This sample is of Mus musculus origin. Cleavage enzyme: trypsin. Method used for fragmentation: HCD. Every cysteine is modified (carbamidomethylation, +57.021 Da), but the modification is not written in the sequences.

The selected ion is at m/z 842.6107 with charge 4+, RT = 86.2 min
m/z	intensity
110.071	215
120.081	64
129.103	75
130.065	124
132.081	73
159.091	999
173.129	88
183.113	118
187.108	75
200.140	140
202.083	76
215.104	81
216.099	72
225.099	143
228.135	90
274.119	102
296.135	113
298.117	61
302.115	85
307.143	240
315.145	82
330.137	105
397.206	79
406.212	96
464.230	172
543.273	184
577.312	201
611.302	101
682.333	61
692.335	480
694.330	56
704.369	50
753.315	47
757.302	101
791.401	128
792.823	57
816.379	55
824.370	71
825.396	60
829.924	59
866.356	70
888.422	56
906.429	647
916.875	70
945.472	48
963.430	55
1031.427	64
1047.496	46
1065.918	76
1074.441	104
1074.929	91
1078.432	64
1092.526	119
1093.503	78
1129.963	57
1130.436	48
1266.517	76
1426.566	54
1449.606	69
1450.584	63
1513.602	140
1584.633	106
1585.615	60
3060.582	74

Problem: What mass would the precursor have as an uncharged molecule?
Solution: Evaluating 4 × (m/z − 1.00728) gives 3366.414 Da.

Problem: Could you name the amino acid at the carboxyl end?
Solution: Lysine, written K.

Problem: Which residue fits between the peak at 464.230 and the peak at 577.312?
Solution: Measured gap 113.082 versus residue mass 113.084: a match to leucine or isoleucine (L/I).

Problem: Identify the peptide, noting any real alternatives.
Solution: HSAPALDVDWQSNNTFASCSTDM[Oxidation]CIHVCK
Match confidence: very high
Close rivals: nothing close

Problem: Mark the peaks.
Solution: 307.143: y_2, 406.212: y_3, 543.273: y_4, 816.379: y_6, 963.430: y_7, 1078.432: y_8, 1266.517: y_10, 1426.566: y_11, 1513.602: y_12, 757.302: y_12^2, 1584.633: y_13, 792.823: y_13^2, 866.356: y_14^2, 916.875: y_15^2, 1074.441: y_18^2, 225.099: b_2, 296.135: b_3, 464.230: b_5, 577.312: b_6, 692.335: b_7, 791.401: b_8, 906.429: b_9, 1092.526: b_10, 129.103: y_1-H2O, 1449.606: y_12-CH4SO, 1065.918: y_18-NH3^2, 1129.963: y_19-NH3^2, 888.422: b_9-H2O, 187.108: internal DV-CO, 202.083: internal SN, 215.104: internal DV, 216.099: internal QS, 274.119: internal DW-CO, 302.115: internal DW, 315.145: internal WQ, 397.206: internal PALD, 611.302: internal PALDVD, 110.071: imm H, 120.081: imm F, 159.091: imm W

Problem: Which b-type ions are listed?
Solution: b2, b3, b5, b6, b7, b8, b9 and b10.

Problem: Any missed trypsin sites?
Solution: No, none.